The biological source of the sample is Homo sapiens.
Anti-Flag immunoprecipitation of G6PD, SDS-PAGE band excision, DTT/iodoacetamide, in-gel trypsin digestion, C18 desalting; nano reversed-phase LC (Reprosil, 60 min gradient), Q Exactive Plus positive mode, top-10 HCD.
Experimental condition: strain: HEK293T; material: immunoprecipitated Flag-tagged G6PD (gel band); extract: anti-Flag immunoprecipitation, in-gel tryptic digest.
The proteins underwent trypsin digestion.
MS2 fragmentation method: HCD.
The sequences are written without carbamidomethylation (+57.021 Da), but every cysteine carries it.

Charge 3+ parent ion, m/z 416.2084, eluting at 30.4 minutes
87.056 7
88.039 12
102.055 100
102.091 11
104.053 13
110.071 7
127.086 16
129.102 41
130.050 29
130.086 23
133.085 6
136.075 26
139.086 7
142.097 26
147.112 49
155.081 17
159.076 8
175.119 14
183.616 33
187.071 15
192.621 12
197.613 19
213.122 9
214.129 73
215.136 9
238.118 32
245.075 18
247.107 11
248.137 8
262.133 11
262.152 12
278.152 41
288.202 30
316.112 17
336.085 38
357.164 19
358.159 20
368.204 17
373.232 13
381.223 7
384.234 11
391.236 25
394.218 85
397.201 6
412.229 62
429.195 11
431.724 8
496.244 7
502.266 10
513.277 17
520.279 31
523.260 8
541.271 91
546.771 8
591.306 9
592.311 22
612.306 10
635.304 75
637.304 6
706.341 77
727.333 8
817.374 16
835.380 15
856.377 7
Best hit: RGPTEADELMK - 99%
PTMs: none | Precursor mass error: +0.8 ppm | Matched intensity: 70% | Cleavages seen: 8 of 10 | Organism: Homo sapiens | Precursor neutral mass: 1245.603 Da | Peptide ends: one end was not made by the enzyme
Identified fragments: immonium D 88.039; immonium E 102.055; immonium M 104.053; internal GP-CO 127.086; y1-H2O 129.102; y1-NH3 130.086; y1 147.112; internal GP 155.081; internal AD-CO 159.076; internal AD 187.071; b4-H2O++ 197.613; b2 214.129; internal DE 245.075; b5-H2O++ 262.133; y2 278.152; internal EAD 316.112; internal DEL 358.159; a4 384.234; y3 391.236; b4-H2O 394.218; b4 412.229; internal ADEL 429.195; y4-H2O 502.266; a5 513.277; y4 520.279; b5-H2O 523.260; b5 541.271; b6 612.306; y5 635.304; y6 706.341; b7 727.333; y7-H2O 817.374; y7 835.380; b8 856.377